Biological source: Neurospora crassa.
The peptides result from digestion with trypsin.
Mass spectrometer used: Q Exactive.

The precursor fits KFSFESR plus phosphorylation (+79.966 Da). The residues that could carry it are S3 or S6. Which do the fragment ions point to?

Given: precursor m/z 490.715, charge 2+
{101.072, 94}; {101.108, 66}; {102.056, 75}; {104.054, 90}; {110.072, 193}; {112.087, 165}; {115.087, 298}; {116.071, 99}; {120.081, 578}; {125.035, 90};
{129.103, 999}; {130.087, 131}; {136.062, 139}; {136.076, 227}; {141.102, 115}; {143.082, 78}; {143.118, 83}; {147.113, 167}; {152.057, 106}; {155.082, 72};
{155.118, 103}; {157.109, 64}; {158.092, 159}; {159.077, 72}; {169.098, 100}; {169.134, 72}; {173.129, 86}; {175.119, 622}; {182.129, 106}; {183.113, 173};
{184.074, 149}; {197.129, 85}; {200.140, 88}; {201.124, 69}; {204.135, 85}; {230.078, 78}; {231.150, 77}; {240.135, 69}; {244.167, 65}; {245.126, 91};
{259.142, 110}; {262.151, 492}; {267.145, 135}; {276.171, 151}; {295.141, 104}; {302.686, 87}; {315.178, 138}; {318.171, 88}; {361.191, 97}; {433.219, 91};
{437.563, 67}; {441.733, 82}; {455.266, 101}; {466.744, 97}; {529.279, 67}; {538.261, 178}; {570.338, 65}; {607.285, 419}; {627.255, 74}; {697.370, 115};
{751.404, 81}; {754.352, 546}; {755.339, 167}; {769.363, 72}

It is on S3, making the peptide KFS[+79.9663]FESR. y2 at 262.151 and y4 at 538.261 will fit S3 but will not fit S6.

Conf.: confident
Annotated peaks: {"175.119": "y1 +R", "262.151": "y2 +S", "538.261": "y4 +FE", "276.171": "b2 +KF", "157.109": "y1-H2O", "158.092": "y1-NH3", "245.126": "y2-NH3", "607.285": "y5-H3PO4", "754.352": "y6-H3PO4", "259.142": "b2-NH3", "101.108": "a1", "441.733": "precursor-H3PO4(2+)", "102.056": "immonium E", "112.087": "immonium R-NH3", "120.081": "immonium F"}